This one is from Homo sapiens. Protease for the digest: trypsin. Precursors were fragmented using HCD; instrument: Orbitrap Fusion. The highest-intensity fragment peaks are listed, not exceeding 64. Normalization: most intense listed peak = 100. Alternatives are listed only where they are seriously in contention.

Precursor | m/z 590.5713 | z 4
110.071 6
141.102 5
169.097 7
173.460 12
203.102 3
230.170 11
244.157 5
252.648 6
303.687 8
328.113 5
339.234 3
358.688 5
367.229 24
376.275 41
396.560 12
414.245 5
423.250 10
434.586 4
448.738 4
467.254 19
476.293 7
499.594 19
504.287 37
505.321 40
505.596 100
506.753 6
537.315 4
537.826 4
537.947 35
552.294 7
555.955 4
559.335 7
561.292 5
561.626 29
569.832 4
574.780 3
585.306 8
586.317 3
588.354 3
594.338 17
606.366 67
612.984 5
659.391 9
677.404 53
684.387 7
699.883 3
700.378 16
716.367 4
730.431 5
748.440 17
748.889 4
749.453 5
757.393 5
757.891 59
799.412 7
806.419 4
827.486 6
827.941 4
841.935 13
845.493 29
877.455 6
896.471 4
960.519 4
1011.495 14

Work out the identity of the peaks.
ion	m/z
y1 +K[TMT6plex]	376.28
y2 +E	505.32
y3 +T	606.37
y3²⁺	303.69
y4 +A	677.40
y5 +A	748.44
y6 +P	845.49
y6²⁺	423.25
y7 +D	960.52
b1 +[TMT6plex]-H	367.23
b2 +H	504.29
b2²⁺	252.65
b4 +PD	716.37
b4²⁺	358.69
b5²⁺ +K[TMT6plex]	537.32
b6²⁺ +N	594.34
b6³⁺	396.56
b8²⁺ +PD	700.38
b8³⁺	467.25
b9²⁺ +D	757.89
b9³⁺	505.60
b10²⁺ +P	806.42
b10³⁺	537.95
b11²⁺ +A	841.94
b11³⁺	561.63
b12²⁺ +A	877.46
b12³⁺	585.31
y2-H2O²⁺	244.16
y3-H2O	588.35
y4-H2O	659.39
y5-H2O	730.43
y6-H2O	827.49
y6-H2O²⁺	414.25
b9-H2O²⁺	748.89
a1	339.23
a2	476.29
precursor-NH3⁴⁺	586.32
internal PA-CO	141.10
internal PA	169.10
internal PDD	328.11
internal PDK[TMT6plex]N	684.39
internal PDK[TMT6plex]NPD	896.47
H immonium	110.07
cleaved tag	230.17

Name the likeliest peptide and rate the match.
[TMT6plex]-HHPDK[TMT6plex]NPDDPAATEK[TMT6plex] - very strong, 99%

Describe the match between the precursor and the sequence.
Taking 590.5707 as the calculated m/z, the error equals +1.0 ppm.

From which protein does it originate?
DnaJ homolog subfamily C member 5B (DNAJC5B, Q9UF47), residues 46 to 60.

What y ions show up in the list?
y1, y2, y3, y4, y5, y6 and y7.

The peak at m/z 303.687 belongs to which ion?
That peak, m/z 303.687, is y3²⁺: the last 3 residues (TEK), charge 2+.